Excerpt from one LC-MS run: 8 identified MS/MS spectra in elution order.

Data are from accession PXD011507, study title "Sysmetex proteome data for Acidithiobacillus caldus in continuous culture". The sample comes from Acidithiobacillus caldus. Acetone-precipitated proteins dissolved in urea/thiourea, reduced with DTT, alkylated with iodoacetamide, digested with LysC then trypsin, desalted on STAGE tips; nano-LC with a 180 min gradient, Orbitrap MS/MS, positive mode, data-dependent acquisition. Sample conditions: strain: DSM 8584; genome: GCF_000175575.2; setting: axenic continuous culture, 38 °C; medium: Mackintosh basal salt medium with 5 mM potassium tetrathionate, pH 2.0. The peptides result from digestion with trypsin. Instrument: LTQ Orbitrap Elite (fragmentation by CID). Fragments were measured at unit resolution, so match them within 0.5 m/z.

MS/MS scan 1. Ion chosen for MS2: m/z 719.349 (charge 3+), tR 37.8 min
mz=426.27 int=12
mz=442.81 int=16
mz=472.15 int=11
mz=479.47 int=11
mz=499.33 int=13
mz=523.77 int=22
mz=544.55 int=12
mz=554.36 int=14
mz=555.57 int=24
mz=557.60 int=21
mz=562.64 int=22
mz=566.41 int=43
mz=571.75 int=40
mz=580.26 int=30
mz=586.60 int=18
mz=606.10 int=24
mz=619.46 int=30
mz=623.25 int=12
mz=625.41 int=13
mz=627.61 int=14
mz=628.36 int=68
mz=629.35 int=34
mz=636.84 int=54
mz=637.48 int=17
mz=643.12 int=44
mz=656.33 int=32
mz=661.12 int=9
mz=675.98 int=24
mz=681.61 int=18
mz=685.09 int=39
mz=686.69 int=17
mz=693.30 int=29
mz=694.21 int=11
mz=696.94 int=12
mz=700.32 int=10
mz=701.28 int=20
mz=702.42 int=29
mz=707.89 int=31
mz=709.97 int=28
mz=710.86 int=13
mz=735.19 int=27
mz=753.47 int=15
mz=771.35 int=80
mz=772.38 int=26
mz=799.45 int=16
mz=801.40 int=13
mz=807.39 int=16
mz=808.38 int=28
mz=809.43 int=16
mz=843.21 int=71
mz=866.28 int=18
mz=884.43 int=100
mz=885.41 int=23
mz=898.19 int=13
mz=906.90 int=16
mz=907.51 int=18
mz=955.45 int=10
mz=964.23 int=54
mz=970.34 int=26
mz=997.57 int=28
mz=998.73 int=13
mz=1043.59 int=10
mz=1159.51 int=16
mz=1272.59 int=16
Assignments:
| m/z | ion |
|---|---|
| 426.27 | y4 |
| 656.33 | y6 |
| 771.35 | y7 |
| 884.43 | y8 |
| 442.81 | y8^2 |
| 997.57 | y9 |
| 499.33 | y9^2 |
| 735.19 | y13^2 |
| 799.45 | y14^2 |
| 843.21 | y15^2 |
| 906.90 | y16^2 |
| 964.23 | y17^2 |
| 643.12 | y17^3 |
| 472.15 | b4 |
| 523.77 | b9^2 |
| 1159.51 | b10 |
| 580.26 | b10^2 |
| 1272.59 | b11 |
| 636.84 | b11^2 |
| 693.30 | b12^2 |
| 801.40 | b14^2 |
| 772.38 | y7 M+1 |
| 885.41 | y8 M+1 |
| 998.73 | y9 M+1 |
ID: NDNQSESRDLLLDTEAHAK
Match probability: 99%
Molecular formula: C87H142N28O36

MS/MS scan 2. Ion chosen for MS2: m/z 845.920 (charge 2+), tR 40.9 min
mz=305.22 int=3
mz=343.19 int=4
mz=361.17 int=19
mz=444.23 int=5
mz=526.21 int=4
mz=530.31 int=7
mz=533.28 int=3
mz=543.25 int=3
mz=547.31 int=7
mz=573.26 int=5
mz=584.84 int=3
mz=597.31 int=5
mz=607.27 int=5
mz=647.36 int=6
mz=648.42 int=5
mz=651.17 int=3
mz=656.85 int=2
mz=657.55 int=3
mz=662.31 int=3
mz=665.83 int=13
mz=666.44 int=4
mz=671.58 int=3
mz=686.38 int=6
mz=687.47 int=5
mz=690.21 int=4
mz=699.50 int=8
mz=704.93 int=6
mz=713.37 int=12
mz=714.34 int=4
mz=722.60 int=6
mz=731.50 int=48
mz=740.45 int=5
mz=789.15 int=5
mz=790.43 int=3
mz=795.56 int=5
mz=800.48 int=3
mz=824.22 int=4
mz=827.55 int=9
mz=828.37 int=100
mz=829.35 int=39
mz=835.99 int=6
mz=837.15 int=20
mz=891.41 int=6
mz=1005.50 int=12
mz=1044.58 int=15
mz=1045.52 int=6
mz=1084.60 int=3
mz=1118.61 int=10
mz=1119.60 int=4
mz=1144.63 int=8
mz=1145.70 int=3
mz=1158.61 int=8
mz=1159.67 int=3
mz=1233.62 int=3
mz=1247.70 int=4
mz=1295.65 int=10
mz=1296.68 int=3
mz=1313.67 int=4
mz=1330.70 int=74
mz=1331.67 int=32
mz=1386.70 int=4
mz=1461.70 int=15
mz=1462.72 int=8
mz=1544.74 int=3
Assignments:
| m/z | ion |
|---|---|
| 305.22 | y3 |
| 547.31 | y5 |
| 662.31 | y6 |
| 790.43 | y7 |
| 891.41 | y8 |
| 1005.50 | y9 |
| 1118.61 | y10 |
| 1233.62 | y11 |
| 1330.70 | y12 |
| 665.83 | y12^2 |
| 1461.70 | y13 |
| 731.50 | y13^2 |
| 795.56 | y14^2 |
| 361.17 | b3 |
| 573.26 | b5 |
| 686.38 | b6 |
| 800.48 | b7 |
| 1144.63 | b10 |
| 1386.70 | b12 |
| 1544.74 | b14 |
| 530.31 | y5-17 |
| 1313.67 | y12-17 |
| 343.19 | b3-18 |
| 837.15 | precursor-18^2 |
| 1119.60 | y10 M+1 |
| 1145.70 | b10 M+1 |
| 1331.67 | y12 M+1 |
| 1462.72 | y13 M+1 |
ID: TKMPDLNTQDLESAK
Match probability: 99%
Molecular formula: C70H119N19O27S | Protein's organism: Acidithiobacillus caldus

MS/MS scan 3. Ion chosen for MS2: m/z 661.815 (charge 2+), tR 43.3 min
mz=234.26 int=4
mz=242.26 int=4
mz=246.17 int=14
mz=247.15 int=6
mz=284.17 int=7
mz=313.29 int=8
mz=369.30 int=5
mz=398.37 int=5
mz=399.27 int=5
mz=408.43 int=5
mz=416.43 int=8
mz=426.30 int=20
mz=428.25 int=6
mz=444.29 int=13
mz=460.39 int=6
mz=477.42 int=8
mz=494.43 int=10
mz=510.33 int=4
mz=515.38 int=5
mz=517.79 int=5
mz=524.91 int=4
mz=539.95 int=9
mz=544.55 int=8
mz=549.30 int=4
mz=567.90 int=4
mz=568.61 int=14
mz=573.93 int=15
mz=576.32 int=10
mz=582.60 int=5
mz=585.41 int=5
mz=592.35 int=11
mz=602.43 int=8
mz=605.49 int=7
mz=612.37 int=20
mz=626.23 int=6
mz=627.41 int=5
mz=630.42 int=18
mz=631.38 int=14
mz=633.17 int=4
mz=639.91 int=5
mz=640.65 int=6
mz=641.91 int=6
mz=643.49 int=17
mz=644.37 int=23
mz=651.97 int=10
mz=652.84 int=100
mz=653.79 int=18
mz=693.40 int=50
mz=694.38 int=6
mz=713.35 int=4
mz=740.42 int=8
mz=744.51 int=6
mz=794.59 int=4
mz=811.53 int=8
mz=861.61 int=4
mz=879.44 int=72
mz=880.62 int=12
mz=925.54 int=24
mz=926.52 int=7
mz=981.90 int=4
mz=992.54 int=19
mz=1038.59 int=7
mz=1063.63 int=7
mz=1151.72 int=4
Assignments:
| m/z | ion |
|---|---|
| 477.42 | y4 |
| 592.35 | y5 |
| 693.40 | y6 |
| 879.44 | y7 |
| 992.54 | y8 |
| 444.29 | b5 |
| 630.42 | b6 |
| 573.93 | y10-18^2 |
| 242.26 | b3-18 |
| 313.29 | b4-18 |
| 426.30 | b5-18 |
| 612.37 | b6-18 |
| 713.35 | b7-18 |
| 602.43 | a6 or y11-18^2 |
| 652.84 | precursor-18^2 |
| 694.38 | y6 M+1 |
| 880.62 | y7 M+1 |
ID: TGTALWTDNMGR
Match probability: 99%
Molecular formula: C55H87N17O19S | Protein's organism: Acidithiobacillus caldus

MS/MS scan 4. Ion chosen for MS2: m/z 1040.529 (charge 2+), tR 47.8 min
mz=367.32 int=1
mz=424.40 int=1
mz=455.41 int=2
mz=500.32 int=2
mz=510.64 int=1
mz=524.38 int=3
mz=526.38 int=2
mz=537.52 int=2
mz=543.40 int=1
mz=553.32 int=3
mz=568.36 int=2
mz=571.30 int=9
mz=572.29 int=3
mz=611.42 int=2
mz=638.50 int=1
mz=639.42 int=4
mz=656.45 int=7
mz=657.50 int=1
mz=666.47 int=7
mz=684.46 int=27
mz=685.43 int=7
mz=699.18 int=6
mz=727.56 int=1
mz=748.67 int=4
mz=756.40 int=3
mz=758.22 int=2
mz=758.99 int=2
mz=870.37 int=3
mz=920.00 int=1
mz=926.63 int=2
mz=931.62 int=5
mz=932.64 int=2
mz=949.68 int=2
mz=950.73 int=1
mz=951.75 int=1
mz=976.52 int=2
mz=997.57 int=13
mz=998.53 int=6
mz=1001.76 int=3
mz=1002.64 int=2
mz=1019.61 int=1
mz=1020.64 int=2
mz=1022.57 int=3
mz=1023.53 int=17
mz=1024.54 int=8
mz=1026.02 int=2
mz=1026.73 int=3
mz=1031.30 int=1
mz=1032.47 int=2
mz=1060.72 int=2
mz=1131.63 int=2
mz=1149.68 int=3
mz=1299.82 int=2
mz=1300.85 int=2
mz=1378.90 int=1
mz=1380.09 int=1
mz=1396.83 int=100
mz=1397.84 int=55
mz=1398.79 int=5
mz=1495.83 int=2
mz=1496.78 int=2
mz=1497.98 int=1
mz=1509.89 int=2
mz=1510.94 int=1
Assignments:
| m/z | ion |
|---|---|
| 1396.83 | y14 |
| 699.18 | y14^2 |
| 571.30 | b6 |
| 684.46 | b7 |
| 949.68 | b10 |
| 1149.68 | b12 |
| 553.32 | b6-18 |
| 666.47 | b7-18 |
| 656.45 | a7 |
| 572.29 | b6 M+1 |
| 685.43 | b7 M+1 |
| 950.73 | b10 M+1 |
| 1397.84 | y14 M+1 |
ID: ALGEEAIPPAAEPVSGDVETK
Match probability: 90%
Molecular formula: C90H146N22O34 | Protein's organism: Acidithiobacillus caldus

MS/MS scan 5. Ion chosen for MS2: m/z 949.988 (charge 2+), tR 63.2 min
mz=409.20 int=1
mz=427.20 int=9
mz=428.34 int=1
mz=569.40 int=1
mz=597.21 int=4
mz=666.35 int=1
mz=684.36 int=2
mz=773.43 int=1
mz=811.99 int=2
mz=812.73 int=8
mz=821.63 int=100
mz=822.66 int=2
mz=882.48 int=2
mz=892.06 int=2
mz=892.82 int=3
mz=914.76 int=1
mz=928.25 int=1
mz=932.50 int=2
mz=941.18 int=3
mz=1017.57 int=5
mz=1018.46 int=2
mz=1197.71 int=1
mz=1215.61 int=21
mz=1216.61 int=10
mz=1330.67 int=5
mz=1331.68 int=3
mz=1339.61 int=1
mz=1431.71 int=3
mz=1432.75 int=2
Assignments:
| m/z | ion |
|---|---|
| 773.43 | y8 |
| 1017.57 | y10 |
| 1215.61 | y12 |
| 1330.67 | y13 |
| 1431.71 | y14 |
| 821.63 | y16^2 |
| 684.36 | b6 |
| 882.48 | b8 |
| 666.35 | b6-18 |
| 941.18 | precursor-18^2 |
| 1018.46 | y10 M+1 |
| 1216.61 | y12 M+1 |
| 1331.68 | y13 M+1 |
| 1432.75 | y14 M+1 |
ID: AWPLTDPTPFGAQVDGVK
Match probability: 90%
Molecular formula: C88H131N21O26 | Protein's organism: Acidithiobacillus caldus

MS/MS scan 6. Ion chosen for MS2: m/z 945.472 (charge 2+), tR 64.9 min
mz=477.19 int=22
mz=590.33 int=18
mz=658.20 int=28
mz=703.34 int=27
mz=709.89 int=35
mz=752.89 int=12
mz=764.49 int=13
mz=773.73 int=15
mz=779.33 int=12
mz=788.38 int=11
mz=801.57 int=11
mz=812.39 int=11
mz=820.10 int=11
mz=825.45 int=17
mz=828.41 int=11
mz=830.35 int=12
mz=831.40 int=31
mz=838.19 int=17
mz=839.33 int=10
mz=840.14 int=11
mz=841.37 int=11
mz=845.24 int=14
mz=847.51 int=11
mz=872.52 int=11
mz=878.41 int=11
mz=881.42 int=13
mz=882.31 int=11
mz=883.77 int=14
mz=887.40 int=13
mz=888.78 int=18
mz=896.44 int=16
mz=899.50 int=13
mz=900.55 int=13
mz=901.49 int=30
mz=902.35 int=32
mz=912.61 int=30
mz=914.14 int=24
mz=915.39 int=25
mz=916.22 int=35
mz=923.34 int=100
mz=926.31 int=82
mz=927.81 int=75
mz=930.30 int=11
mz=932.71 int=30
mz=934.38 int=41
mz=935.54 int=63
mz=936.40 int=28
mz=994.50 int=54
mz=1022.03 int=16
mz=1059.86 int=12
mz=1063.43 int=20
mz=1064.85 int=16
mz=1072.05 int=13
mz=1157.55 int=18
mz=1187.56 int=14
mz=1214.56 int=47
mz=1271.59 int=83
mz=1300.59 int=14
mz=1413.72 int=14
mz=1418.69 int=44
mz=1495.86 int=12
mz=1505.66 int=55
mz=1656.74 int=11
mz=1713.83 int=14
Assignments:
| m/z | ion |
|---|---|
| 477.19 | y4 |
| 590.33 | y5 |
| 703.34 | y6 |
| 831.40 | y7 |
| 994.50 | y8 |
| 1157.55 | y9 |
| 1214.56 | y10 |
| 1271.59 | y11 |
| 1418.69 | y12 |
| 709.89 | y12^2 |
| 1505.66 | y13 |
| 896.44 | b9 |
| 1187.56 | b11 |
| 1300.59 | b12 |
| 1413.72 | b13 |
| 1656.74 | b15 |
| 658.20 | b7-18 |
| 878.41 | b9-18 |
ID: LGDVSFGGYYQLLNESK
Match probability: 99%
Molecular formula: C86H128N20O28

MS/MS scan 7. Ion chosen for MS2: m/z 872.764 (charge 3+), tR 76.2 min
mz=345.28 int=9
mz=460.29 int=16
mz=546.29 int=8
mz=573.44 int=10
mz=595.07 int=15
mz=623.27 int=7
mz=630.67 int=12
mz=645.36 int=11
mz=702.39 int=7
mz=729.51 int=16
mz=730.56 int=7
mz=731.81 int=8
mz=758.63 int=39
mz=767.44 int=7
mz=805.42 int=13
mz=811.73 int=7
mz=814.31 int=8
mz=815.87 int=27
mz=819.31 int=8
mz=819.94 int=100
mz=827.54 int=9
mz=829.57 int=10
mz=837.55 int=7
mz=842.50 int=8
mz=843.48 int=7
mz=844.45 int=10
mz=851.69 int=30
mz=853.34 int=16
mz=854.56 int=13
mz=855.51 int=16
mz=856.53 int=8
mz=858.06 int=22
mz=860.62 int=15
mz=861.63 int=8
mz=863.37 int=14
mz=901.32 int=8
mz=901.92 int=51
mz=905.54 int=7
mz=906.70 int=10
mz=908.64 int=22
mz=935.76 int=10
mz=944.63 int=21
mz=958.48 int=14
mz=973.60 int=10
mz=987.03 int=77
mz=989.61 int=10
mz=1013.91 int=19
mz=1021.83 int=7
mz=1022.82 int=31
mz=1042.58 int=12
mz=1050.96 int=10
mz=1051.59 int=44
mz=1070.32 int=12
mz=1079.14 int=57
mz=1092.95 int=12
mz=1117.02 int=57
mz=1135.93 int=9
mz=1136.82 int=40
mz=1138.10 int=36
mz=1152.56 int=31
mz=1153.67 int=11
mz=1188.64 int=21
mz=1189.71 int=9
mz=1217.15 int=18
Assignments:
| m/z | ion |
|---|---|
| 758.63 | y6 |
| 944.63 | y7 |
| 1188.64 | y9 |
| 595.07 | y9^2 |
| 630.67 | y10^2 |
| 815.87 | y14^2 |
| 901.92 | y16^2 |
| 958.48 | y17^2 |
| 1117.02 | y20^2 |
| 811.73 | y22^3 |
| 645.36 | b6 |
| 702.39 | b7 |
| 623.27 | b13^2 |
| 973.60 | b19^2 |
| 1189.71 | y9 M+1 |
ID: LAEAMEGLATDAALAPFWSPDHFR
Match probability: 90%
Molecular formula: C119H174N30O35S | Protein's organism: Acidithiobacillus caldus

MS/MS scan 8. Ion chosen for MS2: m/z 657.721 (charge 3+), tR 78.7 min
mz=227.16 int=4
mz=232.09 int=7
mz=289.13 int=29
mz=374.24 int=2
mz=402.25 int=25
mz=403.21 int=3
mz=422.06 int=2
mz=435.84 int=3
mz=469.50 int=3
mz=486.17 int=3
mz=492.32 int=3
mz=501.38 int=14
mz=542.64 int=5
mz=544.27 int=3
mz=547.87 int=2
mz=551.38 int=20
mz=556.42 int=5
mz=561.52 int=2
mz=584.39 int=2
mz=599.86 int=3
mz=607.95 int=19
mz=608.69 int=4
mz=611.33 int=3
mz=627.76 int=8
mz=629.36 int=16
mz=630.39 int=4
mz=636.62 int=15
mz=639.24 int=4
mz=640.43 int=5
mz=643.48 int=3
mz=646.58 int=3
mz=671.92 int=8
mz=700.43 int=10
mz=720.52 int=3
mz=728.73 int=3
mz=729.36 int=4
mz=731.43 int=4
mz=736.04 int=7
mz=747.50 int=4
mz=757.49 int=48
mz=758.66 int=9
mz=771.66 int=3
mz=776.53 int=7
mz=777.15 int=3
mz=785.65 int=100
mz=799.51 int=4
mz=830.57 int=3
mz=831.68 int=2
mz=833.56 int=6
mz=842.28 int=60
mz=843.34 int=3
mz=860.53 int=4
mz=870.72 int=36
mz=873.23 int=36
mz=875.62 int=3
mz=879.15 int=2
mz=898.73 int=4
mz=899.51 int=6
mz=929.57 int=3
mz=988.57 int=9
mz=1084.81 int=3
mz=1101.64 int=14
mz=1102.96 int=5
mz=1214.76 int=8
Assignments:
| m/z | ion |
|---|---|
| 232.09 | y2 |
| 289.13 | y3 |
| 402.25 | y4 |
| 501.38 | y5 |
| 629.36 | y6 |
| 700.43 | y7 |
| 757.49 | y8 |
| 435.84 | y9^2 |
| 492.32 | y10^2 |
| 556.42 | y11^2 |
| 720.52 | y14^2 |
| 799.51 | y16^2 |
| 873.23 | y17^2 |
| 929.57 | y18^2 |
| 227.16 | b2 |
| 374.24 | b3 |
| 747.50 | b7 |
| 860.53 | b8 |
| 988.57 | b9 |
| 1101.64 | b10 |
| 551.38 | b10^2 |
| 1214.76 | b11 |
| 607.95 | b11^2 |
| 636.62 | b12^2 |
| 671.92 | b13^2 |
| 736.04 | b14^2 |
| 785.65 | b15^2 |
| 842.28 | b16^2 |
| 870.72 | b17^2 |
| 611.33 | y6-18 |
| 729.36 | b7-18 |
| 403.21 | y4 M+1 |
| 630.39 | y6 M+1 |
| 758.66 | y8 M+1 |
ID: LIFSANTLQLLGAQVLGGR
Match probability: 99%
Molecular formula: C89H151N25O25